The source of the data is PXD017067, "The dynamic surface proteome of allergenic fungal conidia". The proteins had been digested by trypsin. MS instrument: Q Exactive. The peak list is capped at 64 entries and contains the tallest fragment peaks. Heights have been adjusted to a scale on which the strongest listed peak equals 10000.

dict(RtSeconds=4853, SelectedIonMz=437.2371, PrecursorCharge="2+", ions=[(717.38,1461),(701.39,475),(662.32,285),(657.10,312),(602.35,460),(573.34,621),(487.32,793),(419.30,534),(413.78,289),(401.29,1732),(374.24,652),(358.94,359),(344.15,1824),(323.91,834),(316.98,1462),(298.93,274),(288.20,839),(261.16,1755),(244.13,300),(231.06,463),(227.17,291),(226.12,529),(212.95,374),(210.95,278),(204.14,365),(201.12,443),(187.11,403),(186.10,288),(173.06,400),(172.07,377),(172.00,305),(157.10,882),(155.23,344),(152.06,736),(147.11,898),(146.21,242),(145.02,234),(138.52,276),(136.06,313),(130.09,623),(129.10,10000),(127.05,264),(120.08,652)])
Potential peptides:
1) GVDDLLNK, firm
Precursor mass error: -0.8 ppm
Bond coverage: 6 of 7
Peptide ends: one end was not made by the enzyme
Order not shown by the fragments: G1-V2
Annotated peaks: a_2 (129.10) | internal DDL (344.15) | y_2 (261.16) | y_6 (717.38) | y_1 (147.11) | b_2 (157.10) | y_4 (487.32) | y_3 (374.24) | y_1-NH3 (130.09) | internal DD (231.06) | y_5 (602.35) | a_3 (244.13) | internal LL (227.17)